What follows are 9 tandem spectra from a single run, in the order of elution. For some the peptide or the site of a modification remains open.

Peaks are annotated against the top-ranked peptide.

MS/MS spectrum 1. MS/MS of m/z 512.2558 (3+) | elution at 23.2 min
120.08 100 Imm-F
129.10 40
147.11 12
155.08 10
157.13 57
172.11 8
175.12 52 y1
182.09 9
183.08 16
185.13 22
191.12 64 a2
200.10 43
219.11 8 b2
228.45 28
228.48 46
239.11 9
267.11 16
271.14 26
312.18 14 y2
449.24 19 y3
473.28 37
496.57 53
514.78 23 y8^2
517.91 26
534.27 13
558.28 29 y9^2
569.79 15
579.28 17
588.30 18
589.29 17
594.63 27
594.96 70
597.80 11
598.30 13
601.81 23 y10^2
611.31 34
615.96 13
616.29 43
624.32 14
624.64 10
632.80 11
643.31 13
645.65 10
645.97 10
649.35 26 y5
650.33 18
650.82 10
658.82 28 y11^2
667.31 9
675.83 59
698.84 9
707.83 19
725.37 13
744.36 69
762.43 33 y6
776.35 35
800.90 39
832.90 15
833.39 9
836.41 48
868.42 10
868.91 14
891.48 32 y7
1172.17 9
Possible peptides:
1. AFNSSHELSIHHR - 0.99
Precursor mass error: +1.2 ppm
Matched intensity: 27%
Bond coverage: 10 of 12
Measured neutral mass: 1533.746 Da
Order taken from the database: A1-F2, S9-I10

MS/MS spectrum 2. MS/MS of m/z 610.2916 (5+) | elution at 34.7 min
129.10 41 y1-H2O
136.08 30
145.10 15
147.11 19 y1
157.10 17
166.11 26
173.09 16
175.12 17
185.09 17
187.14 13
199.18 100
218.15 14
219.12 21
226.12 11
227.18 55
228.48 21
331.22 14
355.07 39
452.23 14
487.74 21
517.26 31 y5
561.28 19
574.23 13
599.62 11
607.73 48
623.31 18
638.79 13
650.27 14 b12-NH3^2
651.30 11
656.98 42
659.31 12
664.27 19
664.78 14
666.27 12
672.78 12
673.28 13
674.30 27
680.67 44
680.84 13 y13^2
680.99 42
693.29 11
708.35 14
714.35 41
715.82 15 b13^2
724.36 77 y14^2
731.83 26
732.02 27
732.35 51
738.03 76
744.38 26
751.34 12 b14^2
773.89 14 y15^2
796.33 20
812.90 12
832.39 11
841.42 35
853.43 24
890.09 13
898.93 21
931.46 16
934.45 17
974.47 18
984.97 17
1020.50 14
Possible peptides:
1. VPSPPDEHQEAENAVSSGNRDSKVPSEGK - 0.60
2. something unlisted - 0.40
Measured neutral mass: 3046.422 Da

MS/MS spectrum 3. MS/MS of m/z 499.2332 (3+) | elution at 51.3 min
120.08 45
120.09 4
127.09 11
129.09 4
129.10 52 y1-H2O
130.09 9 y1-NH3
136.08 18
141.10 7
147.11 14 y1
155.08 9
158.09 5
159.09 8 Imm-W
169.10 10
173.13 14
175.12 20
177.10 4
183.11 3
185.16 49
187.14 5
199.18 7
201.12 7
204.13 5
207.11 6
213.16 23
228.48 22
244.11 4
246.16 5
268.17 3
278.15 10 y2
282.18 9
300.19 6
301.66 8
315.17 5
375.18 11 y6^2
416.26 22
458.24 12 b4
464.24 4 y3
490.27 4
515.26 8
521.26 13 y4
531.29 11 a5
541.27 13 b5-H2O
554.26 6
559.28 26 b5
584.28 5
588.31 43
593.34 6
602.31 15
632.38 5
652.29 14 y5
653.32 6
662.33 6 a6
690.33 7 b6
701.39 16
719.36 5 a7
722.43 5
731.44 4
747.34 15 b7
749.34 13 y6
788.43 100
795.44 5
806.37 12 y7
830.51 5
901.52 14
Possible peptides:
1. TRAETMGPMGWMK - 0.99
Precursor mass error: -0.3 ppm
Matched intensity: 30%
Bond coverage: 9 of 12
Measured neutral mass: 1494.678 Da
Order taken from the database: T1-E4

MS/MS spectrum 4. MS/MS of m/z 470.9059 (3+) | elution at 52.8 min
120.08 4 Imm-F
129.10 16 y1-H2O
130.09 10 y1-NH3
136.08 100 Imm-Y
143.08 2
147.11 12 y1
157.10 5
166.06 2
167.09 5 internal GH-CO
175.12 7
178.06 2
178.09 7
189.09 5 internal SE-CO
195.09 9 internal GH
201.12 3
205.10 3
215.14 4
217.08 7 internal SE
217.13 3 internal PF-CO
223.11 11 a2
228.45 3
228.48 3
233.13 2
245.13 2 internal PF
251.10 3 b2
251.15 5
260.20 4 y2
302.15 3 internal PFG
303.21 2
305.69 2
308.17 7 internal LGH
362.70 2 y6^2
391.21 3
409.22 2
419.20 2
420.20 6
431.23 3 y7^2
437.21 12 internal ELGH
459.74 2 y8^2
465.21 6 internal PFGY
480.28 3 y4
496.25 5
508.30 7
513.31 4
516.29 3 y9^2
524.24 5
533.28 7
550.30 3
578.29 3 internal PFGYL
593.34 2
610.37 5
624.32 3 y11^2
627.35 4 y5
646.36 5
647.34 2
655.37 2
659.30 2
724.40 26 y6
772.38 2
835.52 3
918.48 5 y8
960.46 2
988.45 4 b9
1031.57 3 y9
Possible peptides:
1. YSELGHPFGYLK - 0.99
Precursor mass error: -1.5 ppm
Matched intensity: 70%
Bond coverage: 11 of 11
Measured neutral mass: 1409.696 Da
Order taken from the database: none

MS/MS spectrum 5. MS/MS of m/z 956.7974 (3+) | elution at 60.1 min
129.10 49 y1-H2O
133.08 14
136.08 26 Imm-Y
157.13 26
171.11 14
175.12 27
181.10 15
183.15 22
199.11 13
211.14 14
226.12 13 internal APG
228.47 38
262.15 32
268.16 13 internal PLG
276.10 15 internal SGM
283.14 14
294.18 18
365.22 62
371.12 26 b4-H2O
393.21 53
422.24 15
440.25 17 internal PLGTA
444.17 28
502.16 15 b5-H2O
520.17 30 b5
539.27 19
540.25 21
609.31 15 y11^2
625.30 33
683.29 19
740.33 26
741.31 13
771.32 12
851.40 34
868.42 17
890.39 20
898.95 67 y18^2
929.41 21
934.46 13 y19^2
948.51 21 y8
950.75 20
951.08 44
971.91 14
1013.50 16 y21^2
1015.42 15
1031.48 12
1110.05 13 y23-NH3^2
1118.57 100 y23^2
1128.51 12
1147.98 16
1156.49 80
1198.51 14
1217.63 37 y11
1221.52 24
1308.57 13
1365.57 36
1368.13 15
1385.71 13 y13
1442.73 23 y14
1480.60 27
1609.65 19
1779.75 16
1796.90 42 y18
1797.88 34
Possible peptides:
1. EDSGMIPLGTAPGAEGPAPGDSQAVRPYK - 0.90
Precursor mass error: -2.0 ppm
Matched intensity: 35%
Bond coverage: 9 of 28
Measured neutral mass: 2867.370 Da
Order taken from the database: E1-M5, P7-L8, G9-T10, P12-E15, P17-A18, P19-D21, S22-K29

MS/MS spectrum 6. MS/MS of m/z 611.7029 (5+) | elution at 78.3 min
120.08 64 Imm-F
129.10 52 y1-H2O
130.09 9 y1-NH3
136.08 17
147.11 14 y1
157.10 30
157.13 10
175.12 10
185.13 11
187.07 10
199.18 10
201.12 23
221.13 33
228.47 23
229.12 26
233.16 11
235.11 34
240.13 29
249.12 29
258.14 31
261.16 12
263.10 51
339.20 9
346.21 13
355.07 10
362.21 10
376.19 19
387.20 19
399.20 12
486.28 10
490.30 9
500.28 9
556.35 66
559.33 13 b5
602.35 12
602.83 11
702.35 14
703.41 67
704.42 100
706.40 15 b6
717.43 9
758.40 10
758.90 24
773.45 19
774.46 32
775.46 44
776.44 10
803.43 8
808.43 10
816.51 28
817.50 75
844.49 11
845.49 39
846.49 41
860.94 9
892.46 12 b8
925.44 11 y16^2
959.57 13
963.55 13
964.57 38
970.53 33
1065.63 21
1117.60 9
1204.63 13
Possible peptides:
1. FRLAAFADALEFADEEKESPVEFTGHK - 0.60
2. something unlisted - 0.40
Measured neutral mass: 3053.478 Da

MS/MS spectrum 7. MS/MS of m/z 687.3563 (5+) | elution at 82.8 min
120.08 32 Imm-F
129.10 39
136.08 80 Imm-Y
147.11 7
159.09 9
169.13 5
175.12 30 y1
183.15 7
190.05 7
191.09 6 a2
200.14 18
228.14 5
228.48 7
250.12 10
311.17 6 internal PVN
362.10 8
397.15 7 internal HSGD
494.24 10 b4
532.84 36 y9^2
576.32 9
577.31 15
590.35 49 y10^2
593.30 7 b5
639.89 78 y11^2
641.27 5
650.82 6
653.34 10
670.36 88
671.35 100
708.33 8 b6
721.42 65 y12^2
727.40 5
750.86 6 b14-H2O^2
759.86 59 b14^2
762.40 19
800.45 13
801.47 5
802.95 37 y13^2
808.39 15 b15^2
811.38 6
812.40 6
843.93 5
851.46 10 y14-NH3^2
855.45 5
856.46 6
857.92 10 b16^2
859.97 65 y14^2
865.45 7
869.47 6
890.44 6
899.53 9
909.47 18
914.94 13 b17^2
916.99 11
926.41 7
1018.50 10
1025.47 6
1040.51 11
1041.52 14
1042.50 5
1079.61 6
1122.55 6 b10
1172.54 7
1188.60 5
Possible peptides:
1. SMKFVDGLMIHSGDPVNYYVDTAVRHVLLR - 0.90
Precursor mass error: -0.9 ppm
Matched intensity: 54%
Bond coverage: 13 of 29
Measured neutral mass: 3431.745 Da
Order taken from the database: S1-F4, G7-I10, H11-D14, T22-L29
Likely also present: KWVYPSEQMFWNAMLK (3+, m/z 686.67): y1 147.11, y5 576.32, b4 577.31, y6 762.40, b7 890.44, y7 909.47, b8 1018.50

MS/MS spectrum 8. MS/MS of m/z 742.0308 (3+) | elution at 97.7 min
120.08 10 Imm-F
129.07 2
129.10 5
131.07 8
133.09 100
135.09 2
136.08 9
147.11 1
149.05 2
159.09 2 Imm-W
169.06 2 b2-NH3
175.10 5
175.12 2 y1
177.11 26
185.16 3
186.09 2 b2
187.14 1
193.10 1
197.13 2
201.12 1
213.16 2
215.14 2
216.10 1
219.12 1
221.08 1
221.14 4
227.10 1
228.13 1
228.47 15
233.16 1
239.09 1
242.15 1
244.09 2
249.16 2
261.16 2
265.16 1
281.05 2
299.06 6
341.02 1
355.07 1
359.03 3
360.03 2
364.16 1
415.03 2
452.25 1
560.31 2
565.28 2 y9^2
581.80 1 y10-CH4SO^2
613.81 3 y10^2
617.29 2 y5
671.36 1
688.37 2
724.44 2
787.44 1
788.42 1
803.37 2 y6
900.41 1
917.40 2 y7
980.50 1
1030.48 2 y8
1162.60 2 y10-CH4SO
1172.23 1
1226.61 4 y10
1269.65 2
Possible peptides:
1. GQGNFFSFLPVLNWASM(ox)HR - 0.90
Precursor mass error: +1.0 ppm
Matched intensity: 13%
Bond coverage: 8 of 18
Measured neutral mass: 2223.071 Da
Order taken from the database: G1-Q2, G3-L9, A15-H18

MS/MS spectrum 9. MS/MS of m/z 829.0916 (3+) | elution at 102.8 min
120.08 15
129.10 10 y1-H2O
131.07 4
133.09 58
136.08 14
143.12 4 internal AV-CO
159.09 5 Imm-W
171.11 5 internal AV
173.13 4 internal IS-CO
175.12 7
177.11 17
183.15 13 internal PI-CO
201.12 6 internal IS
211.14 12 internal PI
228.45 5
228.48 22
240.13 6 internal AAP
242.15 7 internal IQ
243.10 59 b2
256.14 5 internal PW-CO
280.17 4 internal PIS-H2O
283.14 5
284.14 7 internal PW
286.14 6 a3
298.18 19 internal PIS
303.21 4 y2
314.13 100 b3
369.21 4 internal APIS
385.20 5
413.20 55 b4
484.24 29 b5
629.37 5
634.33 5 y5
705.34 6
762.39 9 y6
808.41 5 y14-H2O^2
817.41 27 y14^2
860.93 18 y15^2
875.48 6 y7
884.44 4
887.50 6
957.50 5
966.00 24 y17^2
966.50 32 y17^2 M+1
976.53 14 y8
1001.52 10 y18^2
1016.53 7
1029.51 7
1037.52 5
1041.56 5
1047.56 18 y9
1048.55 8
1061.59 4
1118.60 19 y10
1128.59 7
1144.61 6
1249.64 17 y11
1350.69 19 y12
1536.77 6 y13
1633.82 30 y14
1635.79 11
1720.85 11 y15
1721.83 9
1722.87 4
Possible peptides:
1. (ac)-AEAVAAPISPWTMAATIQAMERK - 0.99
Precursor mass error: +1.0 ppm
Matched intensity: 72%
Bond coverage: 17 of 22
Measured neutral mass: 2484.253 Da
Order taken from the database: A1-E2, P7-I8, A19-E21, R22-K23

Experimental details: This sample is of Homo sapiens origin. Recorded for this sample: strain: HEK-293T; material: nuclear extract; extract: mNeonGreen-Trap immunoprecipitation. Cleaved with trypsin. MS2 spectra: HCD, acquired on Orbitrap Exploris 480.